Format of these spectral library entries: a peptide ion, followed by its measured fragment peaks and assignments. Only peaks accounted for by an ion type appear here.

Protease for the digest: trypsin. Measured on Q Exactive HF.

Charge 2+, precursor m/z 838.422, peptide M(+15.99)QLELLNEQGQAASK
129.102 22 y1-H2O
234.144 19 y2
259.074 25 b2-NH3
276.100 100 b2
389.184 57 b3
561.299 19 y6
818.402 24 y8
932.440 81 y9
1045.526 22 y10
1158.613 32 y11
1287.649 55 y12
1400.727 56 y13
Conf.: 0.99